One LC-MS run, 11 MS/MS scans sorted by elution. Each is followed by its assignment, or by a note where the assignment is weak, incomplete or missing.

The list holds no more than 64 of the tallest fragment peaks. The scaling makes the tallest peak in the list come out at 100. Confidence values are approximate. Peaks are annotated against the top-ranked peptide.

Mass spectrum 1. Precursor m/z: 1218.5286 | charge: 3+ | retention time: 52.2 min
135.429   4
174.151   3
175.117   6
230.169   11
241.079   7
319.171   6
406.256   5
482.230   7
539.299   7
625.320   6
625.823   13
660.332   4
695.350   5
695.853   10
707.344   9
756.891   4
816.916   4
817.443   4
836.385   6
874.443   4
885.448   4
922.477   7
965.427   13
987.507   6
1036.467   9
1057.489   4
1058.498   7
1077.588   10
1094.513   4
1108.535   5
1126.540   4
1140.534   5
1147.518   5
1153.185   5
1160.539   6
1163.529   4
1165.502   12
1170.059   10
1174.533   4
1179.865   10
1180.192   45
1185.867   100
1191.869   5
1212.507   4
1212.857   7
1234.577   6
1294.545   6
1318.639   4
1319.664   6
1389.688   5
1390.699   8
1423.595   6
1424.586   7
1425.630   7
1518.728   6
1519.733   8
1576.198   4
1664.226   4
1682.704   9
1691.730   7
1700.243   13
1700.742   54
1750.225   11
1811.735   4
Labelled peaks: 175.117 is y1 +R; 319.171 is y3 +SG; 482.230 is y4 +Y; 1077.588 is y6 +YK[TMTpro]; 539.299 is y6++; 625.320 is y8++ +GD; 406.256 is b1 +[TMTpro]-T; 707.344 is b4 +EGD; 836.385 is b5 +E; 965.427 is b6 +E; 1036.467 is b7 +A; 1165.502 is b8 +E; 1294.545 is b9 +E; 1423.595 is b10 +E; 1389.688 is y10-H3PO4; 695.350 is y10-H3PO4++; 1518.728 is y11-H3PO4; 1212.507 is parent-NH3+++; 625.823 is y8++ iso1; 695.853 is y10-H3PO4++ iso1; 1390.699 is y10-H3PO4 iso1; 1424.586 is b10 iso1; 1519.733 is y11-H3PO4 iso1
Top hit: [TMTpro]-TEGDEEAEEEQEENLEAS[Phospho]GDYK[TMTpro]YSGR selected as M+1 (0.95)
Formula: C136[13C]14H229N34[15N]4O65P
Calculated mass: 3651.5871 Da
Source protein: X-ray repair cross-complementing protein 6 (XRCC6, P12956)
Stretches of unproven order: E2-D4, Q11-S18, G19-D20, Y21-K22, S24-G25

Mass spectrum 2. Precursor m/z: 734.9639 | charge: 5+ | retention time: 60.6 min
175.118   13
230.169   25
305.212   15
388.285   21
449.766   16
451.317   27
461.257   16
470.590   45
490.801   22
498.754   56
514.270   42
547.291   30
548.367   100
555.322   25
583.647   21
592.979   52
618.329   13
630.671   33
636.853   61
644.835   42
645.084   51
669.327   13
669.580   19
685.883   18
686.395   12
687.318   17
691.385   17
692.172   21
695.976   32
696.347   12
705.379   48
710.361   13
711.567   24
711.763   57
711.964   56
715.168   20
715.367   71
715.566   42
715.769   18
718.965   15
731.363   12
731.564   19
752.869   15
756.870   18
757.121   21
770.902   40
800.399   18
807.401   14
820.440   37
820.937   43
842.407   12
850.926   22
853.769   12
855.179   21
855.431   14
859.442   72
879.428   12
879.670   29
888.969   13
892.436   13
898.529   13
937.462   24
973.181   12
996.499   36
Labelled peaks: 451.317 is y1 +K[TMTpro]; 548.367 is y2 +P; 715.367 is y3 +S[Phospho]; 996.499 is y6 +PPS; 498.754 is y6++; 490.801 is b3++ +[TMTpro]-K[TMTpro]QD; 555.322 is b4++ +E; 636.853 is b5++ +Y; 705.379 is b6++ +H; 470.590 is b6+++; 770.902 is b7++ +M; 514.270 is b7+++; 820.440 is b8++ +V; 547.291 is b8+++; 888.969 is b9++ +H; 592.979 is b9+++; 630.671 is b10+++ +L; 898.529 is y6-H3PO4; 449.766 is y6-H3PO4++; 618.329 is y8-H3PO4++; 715.168 is parent-H3PO4^5; 731.363 is parent-NH3^5; 305.212 is cleaved tag; 731.564 is parent-NH3^5 iso1; 820.937 is b8++ iso1
Top hit: [TMTpro]-K[TMTpro]QDEYHMVHLVC[Carbamidomethyl]TSRT[Phospho]PPSS[Phospho]PK[TMTpro] selected as M+1 (0.65); or [TMTpro]-K[TMTpro]QDEYHMVHLVC[Carbamidomethyl]TS[Phospho]RTPPSS[Phospho]PK[TMTpro] selected as M+1 (0.15); or [TMTpro]-K[TMTpro]QDEYHMVHLVC[Carbamidomethyl]TSRT[Phospho]PPS[Phospho]SPK[TMTpro] selected as M+1 (0.05); or [TMTpro]-K[TMTpro]QDEYHMVHLVC[Carbamidomethyl]T[Phospho]SRTPPSS[Phospho]PK[TMTpro] selected as M+1 (0.05)
The doubt is over which residue is modified.

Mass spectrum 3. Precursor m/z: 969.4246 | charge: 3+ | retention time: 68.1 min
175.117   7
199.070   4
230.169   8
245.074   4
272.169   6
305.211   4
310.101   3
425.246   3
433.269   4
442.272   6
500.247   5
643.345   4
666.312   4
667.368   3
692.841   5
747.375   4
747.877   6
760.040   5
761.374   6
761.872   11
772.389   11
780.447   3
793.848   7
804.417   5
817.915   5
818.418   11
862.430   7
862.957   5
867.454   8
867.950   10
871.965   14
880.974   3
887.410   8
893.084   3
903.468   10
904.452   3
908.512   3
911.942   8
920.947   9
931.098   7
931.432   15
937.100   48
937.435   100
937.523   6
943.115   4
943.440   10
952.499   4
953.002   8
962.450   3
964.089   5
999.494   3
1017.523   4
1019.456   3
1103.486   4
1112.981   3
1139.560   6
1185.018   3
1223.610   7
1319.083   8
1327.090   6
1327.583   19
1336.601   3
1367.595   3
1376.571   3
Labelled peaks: 666.312 is b4; 862.430 is b6 +PV; 999.494 is b7 +H; 500.247 is b7++; 692.841 is b11++; 761.374 is b12++ +H; 817.915 is b13++ +L; 867.454 is b14++ +V; 952.499 is b16++ +AV; 245.074 is y2-H2O; 305.211 is cleaved tag; 761.872 is b12++ iso1; 867.950 is b14++ iso1; 953.002 is b16++ iso1
Top hit: [TMTpro]-C[Carbamidomethyl]GSGPVHISGQHLVAVEEDAES[Phospho]ED (0.85); or anything else (0.15)
Formula: C111[13C]7H186N31[15N]2O48PS
Calculated mass: 2905.2762 Da
Precursor error: -8.3 ppm
Source protein: Nucleophosmin (NPM1, P06748)
Stretches of unproven order: C1-G4, P5-V6, I8-Q11, A15-V16, E17-D24

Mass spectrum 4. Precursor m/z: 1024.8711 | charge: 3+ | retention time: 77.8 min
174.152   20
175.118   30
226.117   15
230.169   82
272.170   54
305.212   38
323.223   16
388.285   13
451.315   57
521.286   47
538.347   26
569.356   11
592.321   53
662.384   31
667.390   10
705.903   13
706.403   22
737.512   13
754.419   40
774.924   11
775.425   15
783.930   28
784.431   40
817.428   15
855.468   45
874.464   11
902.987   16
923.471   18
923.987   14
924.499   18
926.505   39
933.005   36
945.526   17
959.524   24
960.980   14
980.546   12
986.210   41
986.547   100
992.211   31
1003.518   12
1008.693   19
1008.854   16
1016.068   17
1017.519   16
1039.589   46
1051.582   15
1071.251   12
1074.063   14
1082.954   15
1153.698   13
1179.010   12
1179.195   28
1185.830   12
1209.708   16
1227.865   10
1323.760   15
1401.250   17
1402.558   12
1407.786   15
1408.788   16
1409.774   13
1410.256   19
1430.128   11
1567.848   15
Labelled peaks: 451.315 is y1 +K[TMTpro]; 538.347 is y2 +S; 667.390 is y3 +E; 754.419 is y4 +S; 855.468 is y5 +T; 926.505 is y6 +A; 1039.589 is y7 +L; 1407.786 is y11; 737.512 is b1 +[TMTpro]-K[TMTpro]; 569.356 is b5++; 1323.760 is b7 +AD; 662.384 is b7++; 705.903 is b8++ +S; 783.930 is b10-H3PO4++; 305.212 is cleaved tag; 706.403 is b8++ iso1; 784.431 is b10-H3PO4++ iso1; 1408.788 is y11 iso1
Top hit: [TMTpro]-K[TMTpro]VTAEADSSS[Phospho]PTGILATSESK[TMTpro] selected as M+1 (0.85); or [TMTpro]-K[TMTpro]VTAEADSS[Phospho]SPTGILATSESK[TMTpro] selected as M+1 (0.15)
The doubt is over which residue is modified.
Formula: C110[13C]21H223N26[15N]6O48P
Calculated mass: 3070.6257 Da
Source protein: Shootin-1 (SHTN1, A0MZ66)
Stretches of unproven order: V2-E5, A6-D7, S9-S10, P11-I14

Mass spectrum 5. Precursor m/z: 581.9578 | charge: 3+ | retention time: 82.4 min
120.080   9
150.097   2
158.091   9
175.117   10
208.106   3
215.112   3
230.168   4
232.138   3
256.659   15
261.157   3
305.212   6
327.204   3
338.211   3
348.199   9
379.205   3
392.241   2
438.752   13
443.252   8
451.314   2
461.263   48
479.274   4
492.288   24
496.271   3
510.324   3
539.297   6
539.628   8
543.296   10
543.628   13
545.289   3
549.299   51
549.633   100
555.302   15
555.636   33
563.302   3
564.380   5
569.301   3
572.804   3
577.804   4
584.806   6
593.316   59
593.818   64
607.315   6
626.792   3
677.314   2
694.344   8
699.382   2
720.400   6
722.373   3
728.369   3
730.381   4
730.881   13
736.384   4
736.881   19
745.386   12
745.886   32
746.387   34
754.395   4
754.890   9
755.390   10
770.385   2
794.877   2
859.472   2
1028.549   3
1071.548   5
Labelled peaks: 175.117 is y1 +R; 232.138 is y2 +G; 379.205 is y3 +F; 492.288 is y4 +I; 607.315 is y5 +D; 720.400 is y6 +I; 438.752 is y7++ +R; 593.316 is y10++ +PPD; 392.241 is b1 +[TMTpro]-S; 626.792 is b8++; 158.091 is y1-NH3; 215.112 is y2-NH3; 859.472 is y7-NH3; 1071.548 is y9-NH3; 584.806 is y10-NH3++; 461.263 is b2-H3PO4; 577.804 is b8-H3PO4++; 736.384 is b11-H3PO4++; 549.299 is parent-H3PO4+++; 694.344 is internal PPDRID; 120.080 is F immonium; 305.212 is cleaved tag; 549.633 is parent-H3PO4+++ iso1; 593.818 is y10++ iso1
Top hit: [TMTpro]-SS[Phospho]PPDRIDIFGR (0.98)
Formula: C67[13C]7H120N19[15N]2O25P
Calculated mass: 1742.8677 Da
Precursor error: -9.3 ppm
Source protein: Arginine and glutamate-rich protein 1 (ARGLU1, Q9NWB6)
Stretches of unproven order: P3-D5

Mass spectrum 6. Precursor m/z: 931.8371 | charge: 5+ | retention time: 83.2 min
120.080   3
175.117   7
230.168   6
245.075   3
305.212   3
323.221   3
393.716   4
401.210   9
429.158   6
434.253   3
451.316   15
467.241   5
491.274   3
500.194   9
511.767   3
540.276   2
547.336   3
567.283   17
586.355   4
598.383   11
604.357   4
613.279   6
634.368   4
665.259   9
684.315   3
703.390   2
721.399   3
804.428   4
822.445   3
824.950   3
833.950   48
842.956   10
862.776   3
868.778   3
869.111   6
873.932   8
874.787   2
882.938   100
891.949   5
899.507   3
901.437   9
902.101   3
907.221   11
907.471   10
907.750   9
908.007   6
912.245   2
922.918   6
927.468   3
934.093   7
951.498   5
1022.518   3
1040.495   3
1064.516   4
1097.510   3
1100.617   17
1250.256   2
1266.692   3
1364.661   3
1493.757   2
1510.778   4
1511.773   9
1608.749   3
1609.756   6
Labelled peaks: 451.316 is y1 +K[TMTpro]; 598.383 is y2 +F; 434.253 is b1 +[TMTpro]-E; 547.336 is b2 +L; 634.368 is b3 +S; 721.399 is b4 +S; 822.445 is b5 +T; 1022.518 is b7 +EA; 703.390 is b4-H2O; 804.428 is b5-H2O; 120.080 is F immonium; 305.212 is cleaved tag
Top hit: [TMTpro]-ELSSTEAGS[Phospho]TVAGAALRPSHHS[Phospho]QRSSLSGDEEDELFK[TMTpro] selected as M+1 (0.05); or [TMTpro]-ELSSTEAGS[Phospho]TVAGAALRPS[Phospho]HHSQRSSLSGDEEDELFK[TMTpro] selected as M+1 (0.05); or [TMTpro]-ELSSTEAGS[Phospho]TVAGAALRPSHHSQRSS[Phospho]LSGDEEDELFK[TMTpro] selected as M+1 (0.05); or [TMTpro]-ELSSTEAGS[Phospho]TVAGAALRPSHHSQRS[Phospho]SLSGDEEDELFK[TMTpro] selected as M+1 (0.05); or anything else (0.80)
The doubt is over which residue is modified.

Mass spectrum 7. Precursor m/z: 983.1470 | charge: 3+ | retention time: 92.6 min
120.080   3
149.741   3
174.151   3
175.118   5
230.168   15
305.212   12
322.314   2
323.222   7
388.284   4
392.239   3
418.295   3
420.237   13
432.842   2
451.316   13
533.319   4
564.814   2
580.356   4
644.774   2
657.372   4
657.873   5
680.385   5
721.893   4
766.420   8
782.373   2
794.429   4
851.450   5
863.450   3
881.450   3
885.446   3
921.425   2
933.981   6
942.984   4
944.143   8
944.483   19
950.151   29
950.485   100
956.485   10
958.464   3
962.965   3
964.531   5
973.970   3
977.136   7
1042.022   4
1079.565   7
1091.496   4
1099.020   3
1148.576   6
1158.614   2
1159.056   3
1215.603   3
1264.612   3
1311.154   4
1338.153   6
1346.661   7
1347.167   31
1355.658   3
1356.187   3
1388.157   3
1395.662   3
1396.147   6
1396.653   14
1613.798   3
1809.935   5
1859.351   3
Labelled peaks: 451.316 is y1 +K[TMTpro]; 580.356 is y2 +E; 766.420 is y4 +GE; 881.450 is y5 +D; 657.372 is y6++ +K[TMTpro]; 721.893 is y7++ +E; 420.237 is b1 +[TMTpro]-D; 533.319 is b2 +L; 680.385 is b3 +F; 794.429 is b4 +N; 851.450 is b5 +G; 964.531 is b6 +L; 1079.565 is b7 +D; 885.446 is y10-H3PO4++; 1148.576 is b8-H3PO4; 1042.022 is b13-H3PO4++; 392.239 is a1; 950.151 is parent-H3PO4+++; 977.136 is parent-NH3+++; 120.080 is F immonium; 305.212 is cleaved tag; 657.873 is y6++ iso1; 950.485 is parent-H3PO4+++ iso1
Top hit: [TMTpro]-DLFNGLDS[Phospho]EEEK[TMTpro]DGEEK[TMTpro] selected as M+1 (0.99)
Formula: C105[13C]21H200N23[15N]6O48P
Calculated mass: 2945.4365 Da
Source protein: LysM and putative peptidoglycan-binding domain-containing protein 1 (LYSMD1, Q96S90)
Stretches of unproven order: S8-E10, G14-E15

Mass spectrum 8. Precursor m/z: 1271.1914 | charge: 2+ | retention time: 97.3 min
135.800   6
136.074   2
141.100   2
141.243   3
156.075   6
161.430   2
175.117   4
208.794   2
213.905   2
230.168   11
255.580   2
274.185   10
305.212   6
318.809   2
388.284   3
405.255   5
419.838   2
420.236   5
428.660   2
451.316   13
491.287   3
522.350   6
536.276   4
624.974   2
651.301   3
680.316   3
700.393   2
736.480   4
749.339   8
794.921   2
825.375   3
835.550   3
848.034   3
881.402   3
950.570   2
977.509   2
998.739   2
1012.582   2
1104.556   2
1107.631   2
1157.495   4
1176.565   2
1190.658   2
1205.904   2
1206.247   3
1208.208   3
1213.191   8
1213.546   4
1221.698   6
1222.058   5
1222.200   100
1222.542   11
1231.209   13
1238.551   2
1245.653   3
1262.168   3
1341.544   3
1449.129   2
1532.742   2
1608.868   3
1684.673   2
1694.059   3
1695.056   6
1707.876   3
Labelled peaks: 451.316 is y1 +K[TMTpro]; 522.350 is y2 +A; 736.480 is y4 +TL; 835.550 is y5 +V; 950.570 is y6 +D; 1694.059 is y10; 420.236 is b1 +[TMTpro]-D; 680.316 is b3 +ME; 749.339 is b4-H3PO4; 1221.698 is parent-H3PO4++; 1262.168 is parent-NH3++; 305.212 is cleaved tag; 1222.200 is parent-H3PO4++ iso1; 1695.056 is y10 iso1
Top hit: [TMTpro]-DMES[Phospho]PTK[TMTpro]LDVTLAK[TMTpro] selected as M+1 (0.95)
Formula: C90[13C]21H190N19[15N]6O36PS
Calculated mass: 2539.3790 Da
Source protein: Microtubule-associated protein 4 (MAP4, P27816)
Stretches of unproven order: M2-E3, P5-L8, T11-L12

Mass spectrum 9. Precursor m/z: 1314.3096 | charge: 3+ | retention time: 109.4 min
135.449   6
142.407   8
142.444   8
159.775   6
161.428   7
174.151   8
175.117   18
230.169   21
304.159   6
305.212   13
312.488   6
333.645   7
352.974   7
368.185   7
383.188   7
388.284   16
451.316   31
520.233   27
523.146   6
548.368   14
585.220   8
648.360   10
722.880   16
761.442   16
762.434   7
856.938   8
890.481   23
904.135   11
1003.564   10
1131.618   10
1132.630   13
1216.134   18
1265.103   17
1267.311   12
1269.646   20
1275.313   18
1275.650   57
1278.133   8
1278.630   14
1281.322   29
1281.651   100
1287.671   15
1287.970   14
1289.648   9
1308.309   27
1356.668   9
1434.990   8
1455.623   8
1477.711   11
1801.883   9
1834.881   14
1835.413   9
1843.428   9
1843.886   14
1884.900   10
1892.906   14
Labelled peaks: 175.117 is y1 +R; 304.159 is y2 +E; 520.233 is y4 +SE; 722.880 is y9++; 1801.883 is y12 +LED; 1278.133 is y19++; 648.360 is b3 +[TMTpro]-NTQ; 761.442 is b4 +I; 890.481 is b5 +E; 1003.564 is b6 +L; 1131.618 is b7 +Q; 1287.671 is b9-H3PO4; 1281.322 is parent-H3PO4+++; 1308.309 is parent-NH3+++; 305.212 is cleaved tag; 1132.630 is b7 iso1; 1278.630 is y19++ iso1; 1281.651 is parent-H3PO4+++ iso1
Top hit: [TMTpro]-NTQIELQSS[Phospho]PDVQNSLLEDK[TMTpro]TYLDSEER selected as M+1 (0.75); or [TMTpro]-NTQIELQS[Phospho]SPDVQNSLLEDK[TMTpro]TYLDSEER selected as M+1 (0.15); or anything else (0.10)
The doubt is over which residue is modified.
Source protein: Protein TASOR (TASOR, Q9UK61)

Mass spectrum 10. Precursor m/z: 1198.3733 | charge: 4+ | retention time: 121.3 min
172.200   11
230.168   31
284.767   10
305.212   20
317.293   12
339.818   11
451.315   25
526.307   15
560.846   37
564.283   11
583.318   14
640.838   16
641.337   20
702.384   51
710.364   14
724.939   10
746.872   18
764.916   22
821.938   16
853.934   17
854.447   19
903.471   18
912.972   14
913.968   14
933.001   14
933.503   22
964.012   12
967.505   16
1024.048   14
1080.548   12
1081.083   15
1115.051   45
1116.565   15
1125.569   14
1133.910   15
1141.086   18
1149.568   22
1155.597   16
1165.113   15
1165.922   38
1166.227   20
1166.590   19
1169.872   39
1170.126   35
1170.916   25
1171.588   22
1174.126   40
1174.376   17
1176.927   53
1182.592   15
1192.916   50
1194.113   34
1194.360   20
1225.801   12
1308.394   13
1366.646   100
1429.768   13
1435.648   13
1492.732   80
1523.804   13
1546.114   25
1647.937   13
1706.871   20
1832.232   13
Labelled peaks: 451.315 is y1 +K[TMTpro]; 583.318 is y7++; 640.838 is y8++ +D; 1492.732 is y10 +PD; 746.872 is y10++; 1706.871 is y12 +TI; 853.934 is y12++; 903.471 is y13++ +V; 967.505 is y14++ +Q; 1024.048 is y15++ +I; 1523.804 is y25++; 1429.768 is b7; 764.916 is b8++ +V; 821.938 is b9++ +N; 560.846 is b5-H3PO4++; 913.968 is b11-H2O++; 305.212 is cleaved tag; 641.337 is y8++ iso1
Top hit: [TMTpro]-K[TMTpro]INSS[Phospho]PNVNTTASGVEDLNIIQVTIPDDDNERLSK[TMTpro] selected as M+1 (0.75); or [TMTpro]-K[TMTpro]INS[Phospho]SPNVNTTASGVEDLNIIQVTIPDDDNERLSK[TMTpro] selected as M+1 (0.15); or anything else (0.10)
The doubt is over which residue is modified.
Source protein: General transcription factor II-I (GTF2I, P78347)

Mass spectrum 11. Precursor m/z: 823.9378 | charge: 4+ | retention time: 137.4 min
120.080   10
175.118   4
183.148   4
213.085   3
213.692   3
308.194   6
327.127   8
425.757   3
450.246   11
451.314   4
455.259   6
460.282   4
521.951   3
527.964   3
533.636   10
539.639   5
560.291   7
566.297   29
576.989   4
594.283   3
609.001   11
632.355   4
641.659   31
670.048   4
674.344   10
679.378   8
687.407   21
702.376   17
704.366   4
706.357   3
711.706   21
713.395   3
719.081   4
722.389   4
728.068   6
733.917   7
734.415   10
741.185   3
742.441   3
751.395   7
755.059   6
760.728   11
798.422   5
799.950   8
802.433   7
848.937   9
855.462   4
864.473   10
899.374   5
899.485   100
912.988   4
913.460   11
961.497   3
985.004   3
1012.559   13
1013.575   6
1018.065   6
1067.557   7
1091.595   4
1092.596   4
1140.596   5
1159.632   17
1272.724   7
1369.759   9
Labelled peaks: 175.118 is y1 +R; 460.282 is y4 +ATI; 687.407 is y6 +NI; 802.433 is y7 +D; 899.485 is y8 +P; 450.246 is y8++; 1012.559 is y9 +I; 1159.632 is y10 +F; 1272.724 is y11 +L; 1369.759 is y12 +P; 733.917 is y13++ +P; 848.937 is b9++; 566.297 is b9+++; 913.460 is b10++ +E; 641.659 is b11+++ +P; 711.706 is b13+++ +PL; 1140.596 is b14++ +F; 760.728 is b14+++; 798.422 is b15+++ +I; 742.441 is b8-H3PO4++; 799.950 is b9-H3PO4++; 864.473 is b10-H3PO4++; 1018.065 is b13-H3PO4++; 1091.595 is b14-H3PO4++; 213.085 is internal PD; 308.194 is internal PPL; 327.127 is internal PDN; 455.259 is internal PPLF; 120.080 is F immonium; 734.415 is y13++ iso1
Top hit: [TMTpro]-RSSK[TMTpro]SFS[Phospho]LDEPPLFIPDNIATIR selected as M+1 (0.35); or [TMTpro]-RSSK[TMTpro]S[Phospho]FSLDEPPLFIPDNIATIR selected as M+1 (0.25); or [TMTpro]-RSS[Phospho]K[TMTpro]SFSLDEPPLFIPDNIATIR selected as M+1 (0.20); or [TMTpro]-RS[Phospho]SK[TMTpro]SFSLDEPPLFIPDNIATIR selected as M+1 (0.20)
The doubt is over which residue is modified.
Source protein: PHD finger protein 3 (PHF3, Q92576)

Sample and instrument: Species in the dataset: Homo sapiens and Bos taurus. Recorded for this sample: strain: Expi293; material: cell line tryptic peptides; treatment: pooled quench conditions; extract: phosphopeptide enriched (Zr IMAC); pooled channels: Tris, hydroxylamine, methylamine quench. enzyme=trypsin. MS2 spectra: HCD, acquired on Orbitrap Ascend.